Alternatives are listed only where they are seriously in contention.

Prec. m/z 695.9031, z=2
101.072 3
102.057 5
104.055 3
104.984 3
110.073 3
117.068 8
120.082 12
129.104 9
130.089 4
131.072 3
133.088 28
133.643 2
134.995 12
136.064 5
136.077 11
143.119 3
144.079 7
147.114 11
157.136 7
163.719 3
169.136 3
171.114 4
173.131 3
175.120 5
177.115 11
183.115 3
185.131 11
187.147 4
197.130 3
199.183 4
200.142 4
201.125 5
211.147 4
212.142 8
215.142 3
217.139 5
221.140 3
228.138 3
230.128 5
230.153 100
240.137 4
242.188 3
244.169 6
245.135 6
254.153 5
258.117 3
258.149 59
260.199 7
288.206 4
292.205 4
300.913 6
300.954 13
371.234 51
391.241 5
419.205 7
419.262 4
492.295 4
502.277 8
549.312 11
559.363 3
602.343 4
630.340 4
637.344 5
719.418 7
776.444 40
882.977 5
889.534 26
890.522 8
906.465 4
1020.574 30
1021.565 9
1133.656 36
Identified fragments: M immonium at 104.06 | a1 at 117.07 | y1-H2O at 129.10 | y1-NH3 at 130.09 | LG-CO internal at 143.12 | y1 at 147.11 | LG internal at 171.11 | LM-CO internal at 217.14 | LGG internal at 228.14 | a2 at 230.15 | b2-H2O at 240.14 | y2-H2O at 242.19 | LM internal at 245.14 | b2 at 258.15 | y2 at 260.20 | b3 at 371.23 | y3 at 391.24 | y4 at 492.30 | b4 at 502.28 | y5 at 549.31 | y7 at 719.42 | y8 at 776.44 | y9 at 889.53 | y10 at 1020.57 | y11 at 1133.66
ID: [Carbamidomethyl]-SILMLGGIGTMLK
Chance of being right: 65%
Other possibilities: other [35%]

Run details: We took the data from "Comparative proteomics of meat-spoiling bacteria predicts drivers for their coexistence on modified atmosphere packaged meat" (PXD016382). Sample details: material: bacterial cells; medium: meat simulation medium; time: exponential growth phase. Digested with trypsin. Acquisition: HCD on Q Exactive HF-X.